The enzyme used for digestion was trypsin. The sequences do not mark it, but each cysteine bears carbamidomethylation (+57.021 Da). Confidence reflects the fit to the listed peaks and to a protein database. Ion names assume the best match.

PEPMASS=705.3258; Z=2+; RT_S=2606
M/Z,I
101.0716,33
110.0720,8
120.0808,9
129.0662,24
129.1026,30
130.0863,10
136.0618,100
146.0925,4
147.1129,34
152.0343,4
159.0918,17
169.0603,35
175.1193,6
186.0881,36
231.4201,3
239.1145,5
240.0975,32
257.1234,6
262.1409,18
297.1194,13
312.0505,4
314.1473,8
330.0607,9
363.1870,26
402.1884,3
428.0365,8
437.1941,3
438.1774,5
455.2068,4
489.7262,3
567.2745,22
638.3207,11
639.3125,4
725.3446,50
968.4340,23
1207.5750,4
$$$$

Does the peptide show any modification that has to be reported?
None.

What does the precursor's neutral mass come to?
The calculation (m/z − 1.00728) × 2 returns 1408.637 Da.

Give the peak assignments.
147.11 y1, 262.14 y2, 363.19 y3, 567.27 y5, 638.32 y6, 725.34 y7, 968.43 y9, 186.09 b2, 314.15 b3, 129.10 y1-H2O, 130.09 y1-NH3, 169.06 b2-NH3, 297.12 b3-NH3, 129.07 int. AG, 257.12 int. QQ, 101.07 imm Q, 120.08 imm F, 159.09 imm W

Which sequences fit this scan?
GQQQGWSAGFTDK
How sure: 99%

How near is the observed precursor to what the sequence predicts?
The theoretical m/z is 705.3258, which gives an error of -0.1 ppm.

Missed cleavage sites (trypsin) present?
Missed cleavages: none.

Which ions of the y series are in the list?
y1, y2, y3, y5, y6, y7 and y9.

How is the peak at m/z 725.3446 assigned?
The ion at m/z 725.3446 is y7, corresponding to the last 7 residues (SAGFTDK), charge 1+.